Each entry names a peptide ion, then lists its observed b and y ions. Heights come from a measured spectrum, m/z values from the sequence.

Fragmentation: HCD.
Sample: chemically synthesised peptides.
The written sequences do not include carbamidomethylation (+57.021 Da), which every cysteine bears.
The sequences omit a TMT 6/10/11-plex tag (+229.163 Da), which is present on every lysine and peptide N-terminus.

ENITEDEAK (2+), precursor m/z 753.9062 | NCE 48
* pic 359.213 / 90 = b1+
* pic 376.276 / 36 = y1+
* pic 447.313 / 26 = y2+
* pic 473.256 / 100 = b2+
* pic 576.355 / 18 = y3+
* pic 586.340 / 17 = b3+
* pic 687.387 / 9 = b4+
* pic 691.382 / 9 = y4+
* pic 816.430 / 6 = b5+
* pic 820.425 / 2 = y5+
* pic 921.473 / 5 = y6+
* pic 931.457 / 15 = b6+
* pic 1060.500 / 3 = b7+

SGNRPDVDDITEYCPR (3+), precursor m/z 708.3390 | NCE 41
* pic 175.119 / 36 = y1+
* pic 272.172 / 63 = y2+
* pic 317.202 / 14 = b1+
* pic 322.688 / 19 = b4++
* pic 374.224 / 11 = b2+
* pic 428.727 / 93 = b6++
* pic 432.202 / 6 = y3+
* pic 488.267 / 27 = b3+
* pic 535.775 / 53 = b8++
* pic 593.289 / 100 = b9++
* pic 595.266 / 41 = y4+
* pic 644.368 / 4 = b4+
* pic 649.831 / 13 = b10++
* pic 700.354 / 24 = b11++
* pic 724.308 / 13 = y5+
* pic 764.876 / 37 = b12++
* pic 825.356 / 35 = y6+
* pic 846.407 / 5 = b13++
* pic 938.440 / 55 = y7+
* pic 974.949 / 4 = b15++
* pic 1053.467 / 33 = y8+
* pic 1168.494 / 19 = y9+
* pic 1185.570 / 5 = b9+
* pic 1267.562 / 20 = y10+
* pic 1382.589 / 4 = y11+
* pic 1479.642 / 13 = y12+

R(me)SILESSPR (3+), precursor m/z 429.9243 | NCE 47
* pic 136.589 / 4 = y2++
* pic 175.119 / 100 = y1+
* pic 200.647 / 80 = b1++
* pic 244.163 / 48 = b2++
* pic 272.172 / 46 = y2+
* pic 300.705 / 20 = b3++
* pic 357.247 / 14 = b4++
* pic 359.204 / 16 = y3+
* pic 400.287 / 14 = b1+
* pic 401.227 / 31 = y7++
* pic 421.768 / 26 = b5++
* pic 446.236 / 64 = y4+
* pic 465.285 / 18 = b6++
* pic 487.319 / 24 = b2+
* pic 575.278 / 36 = y5+
* pic 600.403 / 7 = b3+
* pic 688.362 / 13 = y6+
* pic 713.487 / 4 = b4+
* pic 801.446 / 3 = y7+
* pic 842.530 / 4 = b5+

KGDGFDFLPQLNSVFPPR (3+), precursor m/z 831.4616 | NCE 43
* pic 175.119 / 6 = y1+
* pic 272.172 / 3 = y2+
* pic 369.224 / 15 = y3+
* pic 380.242 / 23 = b3++
* pic 408.753 / 4 = b4++
* pic 482.287 / 4 = b5++
* pic 516.293 / 7 = y4+
* pic 539.800 / 100 = b6++
* pic 587.428 / 4 = b1+
* pic 613.335 / 15 = b7++
* pic 615.361 / 3 = y5+
* pic 669.877 / 6 = b8++
* pic 702.393 / 4 = y6+
* pic 759.477 / 5 = b3+
* pic 782.432 / 1 = b10++
* pic 816.436 / 8 = y7+
* pic 929.520 / 8 = y8+
* pic 963.566 / 1 = b5+
* pic 1057.579 / 3 = y9+
* pic 1078.593 / 14 = b6+
* pic 1154.632 / 20 = y10+
* pic 1225.662 / 4 = b7+
* pic 1267.716 / 1 = y11+
* pic 1338.746 / 1 = b8+
* pic 1414.784 / 1 = y12+

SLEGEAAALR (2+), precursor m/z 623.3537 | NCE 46
* pic 175.119 / 100 = y1+
* pic 288.203 / 10 = y2+
* pic 317.202 / 43 = b1+
* pic 359.240 / 7 = y3+
* pic 430.286 / 29 = b2+
* pic 501.314 / 29 = y5+
* pic 559.329 / 35 = b3+
* pic 616.350 / 35 = b4+
* pic 630.357 / 3 = y6+
* pic 687.378 / 24 = y7+
* pic 745.393 / 92 = b5+
* pic 816.430 / 58 = b6+
* pic 887.467 / 22 = b7+
* pic 929.505 / 6 = y9+
* pic 958.504 / 5 = b8+

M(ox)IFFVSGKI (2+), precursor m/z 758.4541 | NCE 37
* pic 377.206 / 60 = b1+
* pic 489.360 / 15 = y2+
* pic 490.290 / 24 = b2+
* pic 546.381 / 54 = y3+
* pic 633.413 / 100 = y4+
* pic 637.358 / 18 = b3+
* pic 732.482 / 52 = y5+
* pic 784.427 / 14 = b4+
* pic 879.550 / 53 = y6+
* pic 883.495 / 8 = b5+
* pic 970.527 / 3 = b6+
* pic 1026.619 / 53 = y7+
* pic 1139.703 / 25 = y8+

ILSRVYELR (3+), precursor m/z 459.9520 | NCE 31
* pic 175.119 / 40 = y1+
* pic 288.203 / 100 = y2+
* pic 343.254 / 13 = b1+
* pic 350.239 / 27 = b4++
* pic 417.246 / 13 = y3+
* pic 456.338 / 13 = b2+
* pic 481.305 / 13 = b6++
* pic 518.301 / 7 = y8++
* pic 545.827 / 100 = b7++
* pic 580.309 / 20 = y4+
* pic 602.369 / 20 = b8++
* pic 679.377 / 13 = y5+

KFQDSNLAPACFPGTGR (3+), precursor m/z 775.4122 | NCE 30
* pic 175.119 / 5 = y1+
* pic 232.140 / 1 = y2+
* pic 294.218 / 2 = b1++
* pic 367.752 / 1 = b2++
* pic 390.210 / 1 = y4+
* pic 431.781 / 4 = b3++
* pic 481.729 / 22 = y9++
* pic 487.262 / 14 = y5+
* pic 489.295 / 37 = b4++
* pic 517.248 / 5 = y10++
* pic 532.811 / 8 = b5++
* pic 587.428 / 2 = b1+
* pic 589.832 / 54 = b6++
* pic 634.331 / 7 = y6+
* pic 646.374 / 68 = b7++
* pic 681.893 / 100 = b8++
* pic 730.419 / 2 = b9++
* pic 765.938 / 6 = b10++
* pic 794.361 / 9 = y7+
* pic 845.953 / 4 = b11++
* pic 865.398 / 8 = y8+
* pic 919.487 / 4 = b12++
* pic 962.451 / 96 = y9+
* pic 977.582 / 3 = b4+
* pic 1033.488 / 24 = y10+
* pic 1064.614 / 2 = b5+
* pic 1075.559 / 4 = b16++
* pic 1146.572 / 6 = y11+
* pic 1178.657 / 6 = b6+
* pic 1260.615 / 2 = y12+
* pic 1291.741 / 6 = b7+
* pic 1347.647 / 10 = y13+
* pic 1362.778 / 13 = b8+
* pic 1462.674 / 1 = y14+

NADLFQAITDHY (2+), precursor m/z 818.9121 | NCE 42
* pic 319.140 / 27 = y2+
* pic 344.213 / 16 = b1+
* pic 415.250 / 10 = b2+
* pic 434.167 / 5 = y3+
* pic 530.277 / 100 = b3+
* pic 535.215 / 4 = y4+
* pic 643.361 / 70 = b4+
* pic 648.299 / 1 = y5+
* pic 790.430 / 36 = b5+
* pic 918.488 / 26 = b6+
* pic 989.525 / 13 = b7+
* pic 1102.609 / 2 = b8+
* pic 1318.684 / 1 = b10+

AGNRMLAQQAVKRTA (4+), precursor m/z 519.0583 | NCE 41
* pic 191.103 / 11 = y2+
* pic 301.207 / 37 = b1+
* pic 314.690 / 43 = b4++
* pic 347.204 / 10 = y3+
* pic 358.229 / 26 = b2+
* pic 380.210 / 6 = b5++
* pic 436.752 / 27 = b6++
* pic 437.787 / 16 = y6++
* pic 472.272 / 79 = b3+
* pic 536.300 / 60 = b8++
* pic 565.846 / 46 = y8++
* pic 576.343 / 20 = b12+++
* pic 591.675 / 13 = y14+++
* pic 600.329 / 61 = b9++
* pic 601.364 / 100 = y9++
* pic 628.373 / 9 = b4+
* pic 635.848 / 30 = b10++
* pic 657.906 / 56 = y10++
* pic 685.382 / 14 = b11++
* pic 723.427 / 37 = y11++

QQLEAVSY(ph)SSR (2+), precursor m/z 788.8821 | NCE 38
* pic 175.119 / 62 = y1+
* pic 262.151 / 18 = y2+
* pic 349.183 / 14 = y3+
* pic 358.229 / 100 = b1+
* pic 486.287 / 78 = b2+
* pic 592.213 / 10 = y4+
* pic 599.371 / 38 = b3+
* pic 679.245 / 27 = y5+
* pic 728.414 / 65 = b4+
* pic 778.313 / 19 = y6+
* pic 799.451 / 66 = b5+
* pic 849.350 / 43 = y7+
* pic 898.520 / 36 = b6+
* pic 978.393 / 19 = y8+
* pic 985.552 / 15 = b7+
* pic 1091.477 / 26 = y9+
* pic 1219.535 / 4 = y10+
* pic 1228.581 / 4 = b8+
* pic 1315.613 / 2 = b9+
* pic 1402.645 / 12 = b10+

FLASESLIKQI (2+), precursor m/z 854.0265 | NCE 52
* pic 377.239 / 100 = b1+
* pic 490.323 / 46 = b2+
* pic 561.360 / 28 = b3+
* pic 617.418 / 7 = y3+
* pic 648.392 / 19 = b4+
* pic 777.434 / 21 = b5+
* pic 864.466 / 12 = b6+
* pic 977.551 / 2 = b7+

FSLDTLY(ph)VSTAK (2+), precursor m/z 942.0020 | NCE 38
* pic 376.276 / 75 = y1+
* pic 377.239 / 51 = b1+
* pic 447.313 / 42 = y2+
* pic 464.271 / 49 = b2+
* pic 548.361 / 28 = y3+
* pic 577.355 / 25 = b3+
* pic 635.393 / 51 = y4+
* pic 692.382 / 100 = b4+
* pic 734.461 / 26 = y5+
* pic 793.429 / 30 = b5+
* pic 906.513 / 27 = b6+
* pic 977.491 / 13 = y6+
* pic 1090.575 / 7 = y7+
* pic 1149.543 / 17 = b7+
* pic 1191.622 / 18 = y8+
* pic 1248.611 / 7 = b8+
* pic 1306.649 / 6 = y9+
* pic 1335.644 / 1 = b9+
* pic 1506.765 / 4 = y11+